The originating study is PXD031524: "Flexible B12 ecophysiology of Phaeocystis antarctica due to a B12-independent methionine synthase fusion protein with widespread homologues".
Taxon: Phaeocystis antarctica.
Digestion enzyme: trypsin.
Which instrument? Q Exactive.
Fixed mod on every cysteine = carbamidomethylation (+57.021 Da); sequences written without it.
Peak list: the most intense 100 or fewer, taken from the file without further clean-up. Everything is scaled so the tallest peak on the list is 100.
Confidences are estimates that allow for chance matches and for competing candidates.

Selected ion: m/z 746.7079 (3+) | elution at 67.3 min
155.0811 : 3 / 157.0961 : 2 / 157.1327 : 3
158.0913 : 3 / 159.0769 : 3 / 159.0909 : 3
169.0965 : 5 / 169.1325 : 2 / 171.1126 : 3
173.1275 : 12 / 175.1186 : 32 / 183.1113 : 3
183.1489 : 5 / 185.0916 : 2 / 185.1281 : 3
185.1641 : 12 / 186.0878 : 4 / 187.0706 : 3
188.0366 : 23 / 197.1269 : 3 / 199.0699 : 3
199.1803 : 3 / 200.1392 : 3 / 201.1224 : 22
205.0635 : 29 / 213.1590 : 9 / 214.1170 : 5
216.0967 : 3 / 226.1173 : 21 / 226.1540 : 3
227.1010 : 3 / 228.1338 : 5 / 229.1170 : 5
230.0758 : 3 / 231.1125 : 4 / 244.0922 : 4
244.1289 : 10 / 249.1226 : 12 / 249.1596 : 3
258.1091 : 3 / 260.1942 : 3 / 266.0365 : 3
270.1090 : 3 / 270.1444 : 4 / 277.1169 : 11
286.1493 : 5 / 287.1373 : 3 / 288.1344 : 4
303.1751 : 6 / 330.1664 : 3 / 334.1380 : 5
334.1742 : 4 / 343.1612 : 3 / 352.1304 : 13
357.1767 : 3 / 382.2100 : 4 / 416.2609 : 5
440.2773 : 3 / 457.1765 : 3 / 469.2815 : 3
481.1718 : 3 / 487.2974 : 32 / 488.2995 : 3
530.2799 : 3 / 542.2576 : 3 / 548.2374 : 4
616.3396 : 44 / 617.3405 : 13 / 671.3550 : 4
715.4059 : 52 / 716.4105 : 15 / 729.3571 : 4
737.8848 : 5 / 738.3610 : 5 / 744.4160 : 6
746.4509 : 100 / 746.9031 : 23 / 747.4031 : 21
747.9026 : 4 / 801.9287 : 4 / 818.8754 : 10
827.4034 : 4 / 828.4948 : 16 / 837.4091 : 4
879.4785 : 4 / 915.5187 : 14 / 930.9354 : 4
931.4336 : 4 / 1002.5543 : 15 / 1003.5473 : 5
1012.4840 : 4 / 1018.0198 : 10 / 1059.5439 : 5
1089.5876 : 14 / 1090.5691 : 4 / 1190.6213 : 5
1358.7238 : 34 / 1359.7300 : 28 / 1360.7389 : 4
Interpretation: GM[Oxidation]FEGVDKPATSSSLVEALQR (prob. 99%)
PTMs: oxidation on M2; Calculated monoisotopic mass: 2237.0998 Da; Error: +0.9 ppm; Precursor neutral mass: 2237.102 Da
Interpreted peaks: 715.4059 = y(6), 616.3396 = y(5), 1358.7238 = y(13), 175.1186 = y(1), 487.2974 = y(4), 205.0635 = b(2), 1359.7300 = y(13) isotope, 201.1224 = internal SL, 828.4948 = y(7), 716.4105 = y(6) isotope, 1002.5543 = y(9), 915.5187 = y(8), 1089.5876 = y(10), 352.1304 = b(3), 617.3405 = y(5) isotope, 185.1641 = internal LV-CO, 173.1275 = internal SL-CO, 249.1226 = internal FE-CO, 277.1169 = internal FE, 244.1289 = internal DK, 213.1590 = internal LV, 303.1751 = y(2), 229.1170 = internal VE, 1190.6213 = y(11), 169.0965 = internal PA, 334.1380 = internal FEG, 416.2609 = y(3), 286.1493 = y(2)-NH3, 671.3550 = y(13)-NH3++, 1360.7389 = y(13) 2nd isotope, 270.1444 = internal PAT, 879.4785 = y(17)++, 288.1344 = b(3)-CH4SO, 187.0706 = internal EG, 226.1540 = internal KP, 183.1113 = internal SL-H2O, 488.2995 = y(4) isotope, 185.1281 = internal AL, 481.1718 = b(4), 357.1767 = internal PATS, 157.1327 = internal AL-CO, 158.0913 = y(1)-NH3, 159.0769 = internal EG-CO, 157.0961 = internal GV